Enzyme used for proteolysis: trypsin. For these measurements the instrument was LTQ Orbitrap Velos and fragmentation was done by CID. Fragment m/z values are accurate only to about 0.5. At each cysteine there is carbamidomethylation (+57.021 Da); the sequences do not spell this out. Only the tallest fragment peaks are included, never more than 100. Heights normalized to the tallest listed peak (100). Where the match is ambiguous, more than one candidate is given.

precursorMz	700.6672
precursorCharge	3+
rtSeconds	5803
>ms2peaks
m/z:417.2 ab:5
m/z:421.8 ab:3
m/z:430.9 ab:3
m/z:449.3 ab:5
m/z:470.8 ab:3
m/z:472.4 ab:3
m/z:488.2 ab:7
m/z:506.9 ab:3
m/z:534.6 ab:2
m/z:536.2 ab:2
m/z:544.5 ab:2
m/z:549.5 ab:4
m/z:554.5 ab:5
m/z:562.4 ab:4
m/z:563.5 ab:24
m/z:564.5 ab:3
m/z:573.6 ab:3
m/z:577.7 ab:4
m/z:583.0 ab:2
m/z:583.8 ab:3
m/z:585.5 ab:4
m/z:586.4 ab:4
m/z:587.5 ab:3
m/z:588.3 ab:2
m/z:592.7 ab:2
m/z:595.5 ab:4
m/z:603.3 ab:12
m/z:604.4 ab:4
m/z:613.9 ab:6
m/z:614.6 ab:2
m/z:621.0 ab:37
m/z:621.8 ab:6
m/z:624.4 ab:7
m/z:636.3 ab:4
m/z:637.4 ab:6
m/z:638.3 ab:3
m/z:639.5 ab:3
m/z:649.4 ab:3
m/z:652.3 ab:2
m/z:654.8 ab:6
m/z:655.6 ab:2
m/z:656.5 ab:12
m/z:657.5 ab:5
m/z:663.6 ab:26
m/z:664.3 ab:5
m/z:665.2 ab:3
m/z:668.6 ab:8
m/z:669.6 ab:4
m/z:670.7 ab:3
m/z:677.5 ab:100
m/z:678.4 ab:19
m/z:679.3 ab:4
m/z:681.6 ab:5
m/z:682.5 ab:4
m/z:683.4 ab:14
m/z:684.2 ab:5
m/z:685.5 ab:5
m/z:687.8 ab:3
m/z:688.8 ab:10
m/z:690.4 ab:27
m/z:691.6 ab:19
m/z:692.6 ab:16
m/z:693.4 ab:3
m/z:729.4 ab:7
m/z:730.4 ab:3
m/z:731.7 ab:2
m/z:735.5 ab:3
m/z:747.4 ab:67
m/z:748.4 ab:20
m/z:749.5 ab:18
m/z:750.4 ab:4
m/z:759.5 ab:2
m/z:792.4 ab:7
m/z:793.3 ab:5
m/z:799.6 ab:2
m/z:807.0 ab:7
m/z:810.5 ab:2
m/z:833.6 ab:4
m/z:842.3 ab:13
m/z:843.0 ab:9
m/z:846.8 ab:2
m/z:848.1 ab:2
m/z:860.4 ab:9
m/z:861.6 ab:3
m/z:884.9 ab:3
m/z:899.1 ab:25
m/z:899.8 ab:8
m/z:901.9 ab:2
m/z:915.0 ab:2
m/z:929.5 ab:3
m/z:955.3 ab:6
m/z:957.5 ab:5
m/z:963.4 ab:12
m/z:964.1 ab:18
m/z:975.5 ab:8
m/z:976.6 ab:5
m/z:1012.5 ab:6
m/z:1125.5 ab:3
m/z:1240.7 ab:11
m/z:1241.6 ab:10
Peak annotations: 417.2 is y3 +IER; 603.3 is y5 +DA; 690.4 is y6 +S; 747.4 is y7 +G; 860.4 is y8 +I; 975.5 is y9 +D; 792.4 is b6; 1012.5 is b8 +YG; 1125.5 is b9 +L; 563.5 is b9++; 1240.7 is b10 +D; 621.0 is b10++; 677.5 is b11++ +I; 842.3 is b15++; 899.1 is b16++ +I; 963.4 is b17++ +E; 729.4 is y7-H2O; 604.4 is y5 isotope; 748.4 is y7 isotope; 976.6 is y9 isotope; 1241.6 is b10 isotope
Candidate sequences:
* DDRYE(+14.02)VYGLDIGSDAIER	45%
* DDR(+14.02)YEVYGLDIGSDAIER	15%
* D(+14.02)DRYEVYGLDIGSDAIER	15%
* DD(+14.02)RYEVYGLDIGSDAIER	15%
The peaks do not settle the modification site.